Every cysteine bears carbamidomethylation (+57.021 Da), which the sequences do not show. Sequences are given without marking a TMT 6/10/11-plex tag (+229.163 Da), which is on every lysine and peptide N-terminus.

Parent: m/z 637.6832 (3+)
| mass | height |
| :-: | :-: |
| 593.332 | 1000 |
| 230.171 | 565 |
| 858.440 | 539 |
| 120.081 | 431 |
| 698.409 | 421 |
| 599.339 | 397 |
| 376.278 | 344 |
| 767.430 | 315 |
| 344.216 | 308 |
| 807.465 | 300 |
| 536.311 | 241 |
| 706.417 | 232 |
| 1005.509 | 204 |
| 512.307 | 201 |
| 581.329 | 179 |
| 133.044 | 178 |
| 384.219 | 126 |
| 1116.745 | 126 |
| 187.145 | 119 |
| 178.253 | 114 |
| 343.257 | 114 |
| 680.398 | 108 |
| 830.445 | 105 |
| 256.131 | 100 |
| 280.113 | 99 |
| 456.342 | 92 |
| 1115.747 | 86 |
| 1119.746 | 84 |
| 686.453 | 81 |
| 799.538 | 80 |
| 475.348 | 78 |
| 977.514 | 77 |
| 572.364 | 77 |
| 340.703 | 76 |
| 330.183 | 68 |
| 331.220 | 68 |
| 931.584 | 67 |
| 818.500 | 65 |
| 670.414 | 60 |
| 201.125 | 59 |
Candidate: NPASVCFVTLGCK (confident)
PTMs: only the fixed ones | Monoisotopic mass: 1910.0160 Da | Precursor error: +6.2 ppm | Share of listed intensity explained: 76% | Bond coverage: 11 of 12 | Source protein: Threonylcarbamoyladenosine tRNA methylthiotransferase MtaB (Dhaf_4295, B8FUN0) | Residues: 8-20 | Protein's organism: Desulfitobacterium hafniense | Order not fixed by the main ion series: P2-A3
Identified fragments: [(593.332, "y3"), (230.171, "tag ion"), (858.440, "b6"), (120.081, "imm(F)"), (698.409, "b5"), (599.339, "b4"), (376.278, "y1"), (344.216, "b1"), (807.465, "y5"), (536.311, "y2"), (706.417, "y4"), (1005.509, "b7"), (512.307, "b3"), (581.329, "b4-H2O"), (133.044, "imm(C(cam))"), (680.398, "b5-H2O"), (830.445, "a6"), (256.131, "int(PAS)"), (977.514, "a7"), (670.414, "a5"), (201.125, "int(VT)")]

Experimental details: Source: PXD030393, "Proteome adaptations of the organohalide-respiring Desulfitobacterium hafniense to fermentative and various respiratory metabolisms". The biological source of the sample is Desulfitobacterium hafniense DCB-2. Recorded for this sample: strain: DCB-2; material: cells; extract: OFF-Gel peptide fraction; fraction: 12. Digestion: trypsin. The fragmentation method was HCD, and the measurements were made on Orbitrap Fusion Lumos.